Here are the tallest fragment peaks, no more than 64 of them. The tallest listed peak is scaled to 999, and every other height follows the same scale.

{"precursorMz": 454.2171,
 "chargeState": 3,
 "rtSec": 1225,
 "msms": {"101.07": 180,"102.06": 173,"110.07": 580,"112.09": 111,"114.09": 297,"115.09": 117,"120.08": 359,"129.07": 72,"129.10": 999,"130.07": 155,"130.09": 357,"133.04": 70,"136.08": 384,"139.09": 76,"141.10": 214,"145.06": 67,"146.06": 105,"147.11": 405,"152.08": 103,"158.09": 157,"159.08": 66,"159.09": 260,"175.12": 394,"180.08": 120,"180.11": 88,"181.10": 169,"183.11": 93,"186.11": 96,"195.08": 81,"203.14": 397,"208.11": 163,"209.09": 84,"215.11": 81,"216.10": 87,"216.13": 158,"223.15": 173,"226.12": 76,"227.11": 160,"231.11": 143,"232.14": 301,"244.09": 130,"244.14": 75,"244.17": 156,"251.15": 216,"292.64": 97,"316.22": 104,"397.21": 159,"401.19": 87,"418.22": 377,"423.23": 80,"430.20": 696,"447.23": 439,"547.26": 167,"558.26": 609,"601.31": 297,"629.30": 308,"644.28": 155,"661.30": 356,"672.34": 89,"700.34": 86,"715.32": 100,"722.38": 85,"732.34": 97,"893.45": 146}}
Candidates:
* SRADQAANEWGR [confident]
Elemental formula: C55H85N21O20 | Share of listed intensity explained: 40% | Bond coverage: 10 of 11 | Observed mass: 1359.629 Da | Cleavage: one end was not made by the enzyme | Order not fixed by the main ion series: S1-R2
Fragment annotation:
* 175.12 = y1
* 232.14 = y2
* 418.22 = y3
* 547.26 = y4
* 661.30 = y5
* 732.34 = y6
* 244.14 = b2
* 158.09 = b3++
* 430.20 = b4
* 558.26 = b5
* 629.30 = b6
* 700.34 = b7
* 215.11 = y2-NH3
* 401.19 = y3-NH3
* 644.28 = y5-NH3
* 715.32 = y6-NH3
* 227.11 = b2-NH3
* 601.31 = a6
* 672.34 = a7
* 101.07 = immonium Q
* 102.06 = immonium E
* 112.09 = immonium R-NH3
* 159.09 = immonium W

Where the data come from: Taxonomy: Equus caballus. Experimental condition: material: synovial fluid; extract: ProteoMiner depleted. Digestion: trypsin. Spectrometer: Q Exactive.